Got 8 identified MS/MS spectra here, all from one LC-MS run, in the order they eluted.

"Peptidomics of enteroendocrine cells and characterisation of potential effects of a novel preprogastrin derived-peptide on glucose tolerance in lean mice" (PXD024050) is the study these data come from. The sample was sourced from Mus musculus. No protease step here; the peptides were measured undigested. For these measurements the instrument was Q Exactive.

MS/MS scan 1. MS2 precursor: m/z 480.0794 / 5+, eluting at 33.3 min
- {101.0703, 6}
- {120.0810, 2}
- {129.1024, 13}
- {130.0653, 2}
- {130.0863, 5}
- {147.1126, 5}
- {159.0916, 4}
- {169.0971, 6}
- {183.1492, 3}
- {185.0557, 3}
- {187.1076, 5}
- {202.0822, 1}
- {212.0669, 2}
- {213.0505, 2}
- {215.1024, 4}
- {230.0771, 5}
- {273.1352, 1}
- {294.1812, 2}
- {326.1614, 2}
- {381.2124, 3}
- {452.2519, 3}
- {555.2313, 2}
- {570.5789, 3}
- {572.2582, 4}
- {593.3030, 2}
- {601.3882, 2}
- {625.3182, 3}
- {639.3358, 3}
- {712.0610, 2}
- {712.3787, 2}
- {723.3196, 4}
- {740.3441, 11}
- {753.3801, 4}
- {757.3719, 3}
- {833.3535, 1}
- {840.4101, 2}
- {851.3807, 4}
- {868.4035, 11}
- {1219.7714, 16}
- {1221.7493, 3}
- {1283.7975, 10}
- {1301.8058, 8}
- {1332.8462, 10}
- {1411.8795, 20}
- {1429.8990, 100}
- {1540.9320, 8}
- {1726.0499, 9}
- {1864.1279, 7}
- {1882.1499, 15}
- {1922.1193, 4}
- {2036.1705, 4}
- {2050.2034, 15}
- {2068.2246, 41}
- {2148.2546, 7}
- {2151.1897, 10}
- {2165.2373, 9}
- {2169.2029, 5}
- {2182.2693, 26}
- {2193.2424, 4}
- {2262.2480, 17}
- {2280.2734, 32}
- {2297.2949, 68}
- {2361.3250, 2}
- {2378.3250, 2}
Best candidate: VDNWRPAQPLKNRKIKASFK, 99%
Chemical formula: C109H178N34O27
Peaks accounted for: y1 = 147.1126 | y2 = 294.1812 | y3 = 381.2124 | y4 = 452.2519 | y10 = 1219.7714 | y11 = 1332.8462 | y12 = 1429.8990 | y15 = 1726.0499 | y16 = 1882.1499 | y17 = 2068.2246 | y18 = 2182.2693 | y19 = 2297.2949 | b2 = 215.1024 | y1-H2O = 129.1024 | y1-NH3 = 130.0863 | y12-H2O = 1411.8795 | y13-NH3 = 1540.9320 | y16-H2O = 1864.1279 | y17-H2O = 2050.2034 | y18-NH3 = 2165.2373 | y19-NH3 = 2280.2734 | a2 = 187.1076 | internal PA = 169.0971 | internal DN-CO = 202.0822 | internal DN = 230.0771 | internal DNWR = 572.2582 | immonium Q = 101.0703 | immonium F = 120.0810 | immonium W = 159.0916

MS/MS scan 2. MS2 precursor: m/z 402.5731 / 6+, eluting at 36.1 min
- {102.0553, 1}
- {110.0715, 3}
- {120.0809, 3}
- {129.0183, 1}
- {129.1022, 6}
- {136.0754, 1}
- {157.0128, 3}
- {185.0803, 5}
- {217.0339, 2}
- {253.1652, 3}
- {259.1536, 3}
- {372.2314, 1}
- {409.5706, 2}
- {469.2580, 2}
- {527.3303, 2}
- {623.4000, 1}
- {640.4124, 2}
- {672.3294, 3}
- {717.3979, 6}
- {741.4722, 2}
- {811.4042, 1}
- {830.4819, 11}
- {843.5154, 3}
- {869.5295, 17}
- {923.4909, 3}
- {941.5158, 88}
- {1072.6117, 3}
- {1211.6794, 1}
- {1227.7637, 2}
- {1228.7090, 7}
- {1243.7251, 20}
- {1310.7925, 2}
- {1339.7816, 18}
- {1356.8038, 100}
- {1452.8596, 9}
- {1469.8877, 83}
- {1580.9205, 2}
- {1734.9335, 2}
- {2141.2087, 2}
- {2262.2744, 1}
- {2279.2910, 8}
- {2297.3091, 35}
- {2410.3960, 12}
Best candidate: IRTLREGDLKRLEKRREEL, 90%
Chemical formula: C102H184N36O31
Peaks accounted for: y6 = 830.4819 | y8 = 1072.6117 | y9 = 1228.7090 | y10 = 1356.8038 | y11 = 1469.8877 | y17 = 2141.2087 | y18 = 2297.3091 | b8 = 941.5158 | b13 = 1580.9205 | b18 = 2279.2910 | y9-NH3 = 1211.6794 | y10-NH3 = 1339.7816 | y11-NH3 = 1452.8596 | b2-NH3 = 253.1652 | b5-NH3 = 623.4000 | b18-NH3 = 2262.2744 | parent = 2410.3960 | internal KRLE = 527.3303 | immonium E = 102.0553

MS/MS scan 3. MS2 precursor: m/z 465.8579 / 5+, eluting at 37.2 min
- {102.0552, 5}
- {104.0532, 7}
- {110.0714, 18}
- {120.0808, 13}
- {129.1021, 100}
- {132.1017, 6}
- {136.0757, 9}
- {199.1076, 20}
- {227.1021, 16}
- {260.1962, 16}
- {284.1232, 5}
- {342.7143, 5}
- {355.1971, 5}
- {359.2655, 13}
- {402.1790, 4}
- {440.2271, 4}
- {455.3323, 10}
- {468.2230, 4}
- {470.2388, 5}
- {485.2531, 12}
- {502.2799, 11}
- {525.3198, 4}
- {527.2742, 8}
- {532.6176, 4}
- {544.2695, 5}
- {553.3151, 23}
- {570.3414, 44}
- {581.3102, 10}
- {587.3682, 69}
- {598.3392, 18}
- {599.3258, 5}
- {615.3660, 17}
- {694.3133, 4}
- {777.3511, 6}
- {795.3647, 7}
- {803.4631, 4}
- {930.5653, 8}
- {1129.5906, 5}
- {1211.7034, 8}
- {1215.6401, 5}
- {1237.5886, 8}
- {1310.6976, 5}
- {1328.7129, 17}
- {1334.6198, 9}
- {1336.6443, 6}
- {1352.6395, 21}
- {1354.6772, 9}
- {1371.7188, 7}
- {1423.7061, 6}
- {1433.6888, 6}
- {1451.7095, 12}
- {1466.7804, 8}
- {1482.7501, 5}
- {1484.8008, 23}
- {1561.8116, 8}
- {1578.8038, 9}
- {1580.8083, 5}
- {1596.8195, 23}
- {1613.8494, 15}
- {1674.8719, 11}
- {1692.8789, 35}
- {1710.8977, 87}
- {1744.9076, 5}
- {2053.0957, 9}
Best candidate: KKMNIPEGVSSHTLKNSDVKL, 99%
Chemical formula: C100H173N29O32S
Peaks accounted for: y1 = 132.1017 | y2 = 260.1962 | y3 = 359.2655 | y7 = 803.4631 | y12 = 1328.7129 | y14 = 1484.8008 | y15 = 1613.8494 | y16 = 1710.8977 | b2++ = 129.1021 | b4 = 502.2799 | b5 = 615.3660 | y12-H2O = 1310.6976 | y14-H2O = 1466.7804 | y15-NH3 = 1596.8195 | y16-H2O = 1692.8789 | b4-NH3 = 485.2531 | b5-NH3 = 598.3392 | a5 = 587.3682 | internal PE-CO = 199.1076 | internal PE = 227.1021 | internal PEG = 284.1232 | immonium E = 102.0552 | immonium M = 104.0532 | immonium H = 110.0714

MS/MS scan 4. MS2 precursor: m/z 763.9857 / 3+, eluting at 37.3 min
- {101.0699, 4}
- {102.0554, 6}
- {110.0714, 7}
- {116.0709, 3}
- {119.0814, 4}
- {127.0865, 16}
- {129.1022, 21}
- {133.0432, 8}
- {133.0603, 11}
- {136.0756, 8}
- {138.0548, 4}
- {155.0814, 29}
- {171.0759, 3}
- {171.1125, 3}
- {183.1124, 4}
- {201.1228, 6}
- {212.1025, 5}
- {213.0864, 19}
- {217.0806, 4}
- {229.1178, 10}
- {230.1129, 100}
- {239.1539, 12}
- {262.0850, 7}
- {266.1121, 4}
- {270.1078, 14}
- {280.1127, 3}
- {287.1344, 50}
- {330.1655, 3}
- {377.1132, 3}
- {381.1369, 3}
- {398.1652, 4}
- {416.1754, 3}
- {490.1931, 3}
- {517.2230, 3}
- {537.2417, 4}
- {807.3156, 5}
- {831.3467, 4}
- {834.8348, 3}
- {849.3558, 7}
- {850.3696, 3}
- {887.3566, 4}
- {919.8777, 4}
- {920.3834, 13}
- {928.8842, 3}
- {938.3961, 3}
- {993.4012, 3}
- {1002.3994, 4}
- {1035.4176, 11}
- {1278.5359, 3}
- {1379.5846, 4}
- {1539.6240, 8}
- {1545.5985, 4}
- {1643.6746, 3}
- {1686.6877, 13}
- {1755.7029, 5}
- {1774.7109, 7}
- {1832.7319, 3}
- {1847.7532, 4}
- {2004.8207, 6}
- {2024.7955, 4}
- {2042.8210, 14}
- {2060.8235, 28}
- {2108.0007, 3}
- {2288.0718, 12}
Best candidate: LDTC(+57.02)C(+57.02)KAADKDTC(+57.02)FSTEGPN, 99%
Chemical formula: C91H144N26O37S3
Peaks accounted for: y1 = 133.0603 | y2 = 230.1129 | y3 = 287.1344 | y4 = 416.1754 | y5 = 517.2230 | b2 = 229.1178 | b3 = 330.1655 | b4 = 490.1931 | b7 = 849.3558 | b8 = 920.3834 | b9 = 1035.4176 | b11 = 1278.5359 | b12 = 1379.5846 | b13 = 1539.6240 | b14 = 1686.6877 | b15++ = 887.3566 | b17++ = 1002.3994 | b18 = 2060.8235 | y2-H2O = 212.1025 | y2-NH3 = 213.0864 | y3-NH3 = 270.1078 | y4-H2O = 398.1652 | b7-H2O = 831.3467 | b14-H2O++ = 834.8348 | b15-H2O = 1755.7029 | b16-H2O++ = 928.8842 | b17-H2O++ = 993.4012 | b18-H2O = 2042.8210 | a2 = 201.1228 | internal GP-CO = 127.0865 | internal GP = 155.0814 | internal DT = 217.0806 | internal TC(+57.02) = 262.0850 | internal DTC(+57.02) = 377.1132 | immonium E = 102.0554 | immonium C(cam) = 133.0432

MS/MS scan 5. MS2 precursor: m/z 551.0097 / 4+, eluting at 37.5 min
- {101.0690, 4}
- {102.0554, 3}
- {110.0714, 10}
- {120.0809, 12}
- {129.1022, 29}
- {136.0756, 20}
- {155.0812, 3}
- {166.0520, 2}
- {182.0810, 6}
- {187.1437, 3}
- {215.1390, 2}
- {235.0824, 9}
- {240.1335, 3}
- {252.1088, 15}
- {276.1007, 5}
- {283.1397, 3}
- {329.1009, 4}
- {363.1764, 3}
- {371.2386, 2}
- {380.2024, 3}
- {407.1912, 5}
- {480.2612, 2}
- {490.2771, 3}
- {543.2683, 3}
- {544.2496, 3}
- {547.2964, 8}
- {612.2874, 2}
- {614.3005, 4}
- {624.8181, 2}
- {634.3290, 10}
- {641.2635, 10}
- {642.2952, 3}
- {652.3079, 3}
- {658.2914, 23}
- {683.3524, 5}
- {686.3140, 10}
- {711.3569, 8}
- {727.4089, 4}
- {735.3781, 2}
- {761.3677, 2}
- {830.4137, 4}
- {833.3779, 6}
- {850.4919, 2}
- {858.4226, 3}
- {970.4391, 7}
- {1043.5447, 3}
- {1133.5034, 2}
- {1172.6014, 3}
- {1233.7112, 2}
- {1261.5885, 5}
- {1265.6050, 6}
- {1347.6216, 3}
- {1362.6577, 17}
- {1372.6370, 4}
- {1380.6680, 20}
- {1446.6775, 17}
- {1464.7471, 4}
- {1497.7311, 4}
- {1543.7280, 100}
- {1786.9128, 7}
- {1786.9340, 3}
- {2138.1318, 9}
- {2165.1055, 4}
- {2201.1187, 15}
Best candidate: NHKYDPGQKYHFGKFGDY, 99%
Chemical formula: C103H137N27O28
Peaks accounted for: y1 = 182.0810 | y6 = 686.3140 | y7 = 833.3779 | y8 = 970.4391 | y9 = 1133.5034 | y10 = 1261.5885 | y12 = 1446.6775 | y13 = 1543.7280 | b2 = 252.1088 | b3 = 380.2024 | b4 = 543.2683 | b5 = 658.2914 | y11-NH3 = 1372.6370 | b2-NH3 = 235.0824 | b3-NH3 = 363.1764 | b5-NH3 = 641.2635 | internal PG = 155.0812 | internal PGQ = 283.1397 | internal KYD = 407.1912 | internal FGKF = 480.2612 | internal HKYD = 544.2496 | internal PGQKYH = 711.3569 | immonium H = 110.0714 | immonium F = 120.0809 | immonium Y = 136.0756

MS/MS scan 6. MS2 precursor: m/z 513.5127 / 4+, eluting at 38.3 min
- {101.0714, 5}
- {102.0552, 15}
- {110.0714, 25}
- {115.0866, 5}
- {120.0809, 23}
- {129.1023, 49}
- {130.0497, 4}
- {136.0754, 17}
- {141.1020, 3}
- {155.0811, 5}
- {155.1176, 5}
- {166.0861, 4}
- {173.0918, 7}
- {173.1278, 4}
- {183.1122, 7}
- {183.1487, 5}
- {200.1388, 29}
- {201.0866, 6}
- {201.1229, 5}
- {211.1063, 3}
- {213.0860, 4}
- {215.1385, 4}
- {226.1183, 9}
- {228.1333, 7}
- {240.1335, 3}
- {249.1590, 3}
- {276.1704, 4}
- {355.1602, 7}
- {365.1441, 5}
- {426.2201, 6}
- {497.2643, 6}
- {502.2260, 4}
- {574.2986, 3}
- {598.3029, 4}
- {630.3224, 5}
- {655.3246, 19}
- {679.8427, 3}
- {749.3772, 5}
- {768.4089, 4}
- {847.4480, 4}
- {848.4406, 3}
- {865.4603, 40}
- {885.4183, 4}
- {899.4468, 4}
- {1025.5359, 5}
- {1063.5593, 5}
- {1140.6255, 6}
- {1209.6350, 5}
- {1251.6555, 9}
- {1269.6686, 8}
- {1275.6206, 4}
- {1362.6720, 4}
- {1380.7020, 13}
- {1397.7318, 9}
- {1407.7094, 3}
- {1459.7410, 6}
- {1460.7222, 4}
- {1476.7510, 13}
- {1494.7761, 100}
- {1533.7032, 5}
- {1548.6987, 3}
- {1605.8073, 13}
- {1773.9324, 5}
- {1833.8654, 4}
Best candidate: NLEAEPQEFKPIGTAHNR, 99%
Chemical formula: C89H139N27O29
Peaks accounted for: y3 = 426.2201 | y5 = 598.3029 | y6 = 655.3246 | y7 = 768.4089 | y8 = 865.4603 | y10 = 1140.6255 | y11 = 1269.6686 | y12 = 1397.7318 | y13 = 1494.7761 | b2 = 228.1333 | y8-H2O = 847.4480 | y8-NH3 = 848.4406 | y11-H2O = 1251.6555 | y12-NH3 = 1380.7020 | y14-H2O = 1605.8073 | b2-NH3 = 211.1063 | a2 = 200.1388 | internal TA-H2O = 155.0811 | internal TA = 173.0918 | internal EA = 201.0866 | internal PQ = 226.1183 | internal FK = 276.1704 | internal EPQ = 355.1602 | internal PQEF = 502.2260 | internal PQEFK = 630.3224 | immonium Q = 101.0714 | immonium E = 102.0552 | immonium H = 110.0714 | immonium F = 120.0809

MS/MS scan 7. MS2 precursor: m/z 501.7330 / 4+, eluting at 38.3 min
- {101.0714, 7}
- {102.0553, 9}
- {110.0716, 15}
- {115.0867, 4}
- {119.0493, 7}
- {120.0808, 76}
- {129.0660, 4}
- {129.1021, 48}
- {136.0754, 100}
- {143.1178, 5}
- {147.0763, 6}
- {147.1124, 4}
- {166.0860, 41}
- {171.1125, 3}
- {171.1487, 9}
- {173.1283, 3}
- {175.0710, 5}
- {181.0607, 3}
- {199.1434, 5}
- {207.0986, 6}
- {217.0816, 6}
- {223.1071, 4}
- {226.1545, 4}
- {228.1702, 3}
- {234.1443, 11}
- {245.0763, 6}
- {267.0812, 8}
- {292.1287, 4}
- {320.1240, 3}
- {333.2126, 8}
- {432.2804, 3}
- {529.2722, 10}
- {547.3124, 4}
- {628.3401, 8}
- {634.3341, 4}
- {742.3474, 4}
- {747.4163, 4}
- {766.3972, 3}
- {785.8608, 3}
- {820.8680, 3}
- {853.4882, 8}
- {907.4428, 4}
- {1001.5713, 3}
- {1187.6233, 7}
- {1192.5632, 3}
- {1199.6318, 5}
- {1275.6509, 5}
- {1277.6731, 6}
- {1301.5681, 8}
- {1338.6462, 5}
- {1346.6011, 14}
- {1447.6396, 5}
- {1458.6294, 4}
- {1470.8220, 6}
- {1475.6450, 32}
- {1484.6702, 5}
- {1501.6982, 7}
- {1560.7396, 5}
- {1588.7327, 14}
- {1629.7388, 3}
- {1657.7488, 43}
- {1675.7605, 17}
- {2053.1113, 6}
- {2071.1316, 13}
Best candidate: SSYQTNKERHDELSYF, 90%
Chemical formula: C87H126N24O31
Peaks accounted for: y1 = 166.0860 | b2 = 175.0710 | b11 = 1346.6011 | b12 = 1475.6450 | b13 = 1588.7327 | b14 = 1675.7605 | b3-H2O = 320.1240 | b12-NH3 = 1458.6294 | b13-H2O++ = 785.8608 | b14-H2O = 1657.7488 | a2 = 147.0763 | a13 = 1560.7396 | internal DE-CO = 217.0816 | internal DE = 245.0763 | internal YQ = 292.1287 | immonium Q = 101.0714 | immonium E = 102.0553 | immonium H = 110.0716 | immonium F = 120.0808 | immonium Y = 136.0754

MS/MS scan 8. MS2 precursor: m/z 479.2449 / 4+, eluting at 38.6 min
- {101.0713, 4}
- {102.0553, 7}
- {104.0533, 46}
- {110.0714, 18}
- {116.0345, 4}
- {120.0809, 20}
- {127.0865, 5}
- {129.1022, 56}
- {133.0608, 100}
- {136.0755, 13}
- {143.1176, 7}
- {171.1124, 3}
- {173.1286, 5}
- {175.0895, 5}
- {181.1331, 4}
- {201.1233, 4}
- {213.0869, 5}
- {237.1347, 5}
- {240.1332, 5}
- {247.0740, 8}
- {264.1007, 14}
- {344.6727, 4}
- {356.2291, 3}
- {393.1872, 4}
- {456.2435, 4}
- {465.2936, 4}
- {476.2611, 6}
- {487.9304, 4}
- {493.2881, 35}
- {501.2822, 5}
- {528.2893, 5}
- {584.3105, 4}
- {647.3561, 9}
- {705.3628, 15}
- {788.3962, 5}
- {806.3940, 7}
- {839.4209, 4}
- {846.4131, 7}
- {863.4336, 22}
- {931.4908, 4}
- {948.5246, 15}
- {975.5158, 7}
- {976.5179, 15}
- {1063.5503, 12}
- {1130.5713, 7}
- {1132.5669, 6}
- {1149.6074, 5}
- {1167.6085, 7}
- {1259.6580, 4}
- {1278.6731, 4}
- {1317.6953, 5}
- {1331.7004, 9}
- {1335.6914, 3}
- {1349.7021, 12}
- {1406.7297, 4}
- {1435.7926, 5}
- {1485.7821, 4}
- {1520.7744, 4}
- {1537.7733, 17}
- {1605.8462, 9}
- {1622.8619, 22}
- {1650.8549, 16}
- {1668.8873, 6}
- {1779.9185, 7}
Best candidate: KQVHPDTGISSKAMGIMN, 99%
Chemical formula: C80H136N24O26S2
Peaks accounted for: y1 = 133.0608 | y2 = 264.1007 | b3 = 356.2291 | b4 = 493.2881 | b6 = 705.3628 | b8 = 863.4336 | b9 = 976.5179 | b10 = 1063.5503 | b12 = 1278.6731 | b13 = 1349.7021 | b15 = 1537.7733 | b16 = 1650.8549 | y1-NH3 = 116.0345 | y2-NH3 = 247.0740 | b2-NH3 = 240.1332 | b2-H2O++ = 120.0809 | b4-NH3 = 476.2611 | b6-NH3++ = 344.6727 | b7-H2O = 788.3962 | b8-NH3 = 846.4131 | b11-H2O = 1132.5669 | b13-H2O = 1331.7004 | a4 = 465.2936 | a9 = 948.5246 | a16 = 1622.8619 | internal GI-CO = 143.1176 | internal GI = 171.1124 | internal IS-CO = 173.1286 | internal IS = 201.1233 | internal PD = 213.0869 | internal VH = 237.1347 | immonium Q = 101.0713 | immonium M = 104.0533 | immonium H = 110.0714